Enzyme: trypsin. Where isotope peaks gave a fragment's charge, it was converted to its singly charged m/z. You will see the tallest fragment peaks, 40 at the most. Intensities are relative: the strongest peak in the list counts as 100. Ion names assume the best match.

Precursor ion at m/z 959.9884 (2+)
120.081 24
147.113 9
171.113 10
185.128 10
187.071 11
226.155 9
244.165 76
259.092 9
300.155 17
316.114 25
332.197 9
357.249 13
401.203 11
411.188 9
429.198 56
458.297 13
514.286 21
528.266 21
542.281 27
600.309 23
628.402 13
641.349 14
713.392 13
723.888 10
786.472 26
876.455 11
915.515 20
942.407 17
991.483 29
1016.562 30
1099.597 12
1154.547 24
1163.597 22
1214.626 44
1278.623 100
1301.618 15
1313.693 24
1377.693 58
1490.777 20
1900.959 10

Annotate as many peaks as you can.
147.113 y1+, 171.113 b2+, 187.071 GE internal, 226.155 y2-H2O+, 244.165 y2+, 259.092 EE internal, 300.155 b3+, 316.114 GEE internal, 357.249 y3+, 401.203 a4+, 411.188 b4-H2O+, 429.198 b4+, 458.297 y4+, 514.286 a5+, 542.281 b5+, 628.402 y6+, 641.349 b6+, 786.472 y8+, 915.515 y9+, 1016.562 y10+, 1099.597 y11-CH4SO+, 1163.597 y11+, 1214.626 y12-CH4SO+, 1278.623 y12+, 1313.693 y13-CH4SO+, 1377.693 y13+, 1490.777 y14+

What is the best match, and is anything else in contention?
* IGEELVDM[Oxidation]TEGTGLTLPK (prob. 0.99)

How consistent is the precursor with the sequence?
Theoretical m/z = 959.9875, thus error = +0.9 ppm.

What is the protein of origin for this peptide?
Isoflavone 2'-hydroxylase-like (LOC104242824, A0A1U7YBQ6, Nicotiana sylvestris), residues 480 to 497 (shared; other genes: 1).